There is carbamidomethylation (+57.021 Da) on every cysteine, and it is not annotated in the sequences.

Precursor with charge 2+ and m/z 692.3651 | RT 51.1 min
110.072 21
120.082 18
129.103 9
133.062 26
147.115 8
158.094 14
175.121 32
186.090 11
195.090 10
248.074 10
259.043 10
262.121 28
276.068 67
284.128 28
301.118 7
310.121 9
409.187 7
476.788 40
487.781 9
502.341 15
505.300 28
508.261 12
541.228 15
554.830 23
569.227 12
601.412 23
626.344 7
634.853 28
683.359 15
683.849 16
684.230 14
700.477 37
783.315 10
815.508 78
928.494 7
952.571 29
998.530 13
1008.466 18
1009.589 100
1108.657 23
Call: DCVGHDVVTLLR
P(correct): 0.99
Mods: only the fixed ones
Precursor error: +13.0 ppm
Matched intensity: 74%
Bonds covered: 9 of 11
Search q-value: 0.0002
Precursor neutral mass: 1382.716 Da
Labelled peaks: y9 (1009.59); y7 (815.51); b2 (276.07); y8^2 (476.79); y6 (700.48); y1 (175.12); y8 (952.57); y9^2 (505.30); y11^2 (634.85); y5 (601.41); y10^2 (554.83); y10 (1108.66); Imm-H (110.07); precursor-NH3^2 (683.85); y4 (502.34); precursor-H2O^2 (683.36); a5 (541.23); y1-NH3 (158.09); b5 (569.23); a2 (248.07); b7 (783.32); internal GH (195.09); internal VGHD (409.19); y11-NH3^2 (626.34)

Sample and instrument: Sample from Homo sapiens. Sample details: strain: HK-2; material: cells. Digestion: trypsin. The peptide ions were fragmented by HCD; the mass spectrometer was Q Exactive.